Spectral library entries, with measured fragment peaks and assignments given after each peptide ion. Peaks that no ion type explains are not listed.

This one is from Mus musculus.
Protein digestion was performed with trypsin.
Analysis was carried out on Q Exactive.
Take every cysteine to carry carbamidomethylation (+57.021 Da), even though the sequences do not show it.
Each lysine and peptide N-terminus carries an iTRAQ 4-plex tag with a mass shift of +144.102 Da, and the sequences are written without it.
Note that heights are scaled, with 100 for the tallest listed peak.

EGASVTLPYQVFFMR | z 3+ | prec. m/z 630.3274
[101.071,14] (Q immonium)
[104.053,10] (M immonium)
[120.081,100] (F immonium)
[136.076,56] (Y immonium)
[145.109,44] (tag ion)
[158.092,13] (y1-17)
[175.119,57] (y1)
[246.156,19] (a1)
[389.181,27] (int PYQ)
[402.211,30] (b3)
[453.228,9] (y3)
[471.233,22] (b4-18)
[489.243,40] (b4)
[560.317,10] (a5)
[570.300,33] (b5-18)
[588.311,27] (b5)
[600.296,27] (y4)
[671.349,83] (b6-18)
[689.358,34] (b6)
[699.362,29] (y5)
[784.427,12] (b7-18)
[802.448,10] (b7)
[810.396,16] (y6-17)
[827.423,38] (y6)
[990.485,37] (y7)
[1087.540,62] (y8)
Match probability: 0.99

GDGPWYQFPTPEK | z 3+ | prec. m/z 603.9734
[101.071,6] (Q immonium)
[120.081,74] (F immonium)
[136.076,77] (Y immonium)
[145.108,7] (tag ion)
[159.092,6] (W immonium)
[171.113,15] (int PT-28)
[181.097,12] (int PT-18)
[199.108,12] (int PT)
[227.102,2] (int PE)
[245.128,2] (int FP)
[259.159,15] (y3^2)
[291.215,42] (y1)
[292.129,13] (int YQ)
[317.158,11] (b2)
[374.180,16] (b3)
[402.247,6] (y2-18)
[420.257,13] (y2)
[471.232,12] (b4)
[517.311,100] (y3)
[600.350,3] (y4-18)
[618.358,15] (y4)
[629.315,42] (a5)
[657.312,69] (b5)
[697.400,7] (y5-18)
[715.412,38] (y5)
[792.380,20] (a6)
[820.375,22] (b6)
[862.481,8] (y6)
[920.434,4] (a7)
[948.433,29] (b7)
Match probability: 0.99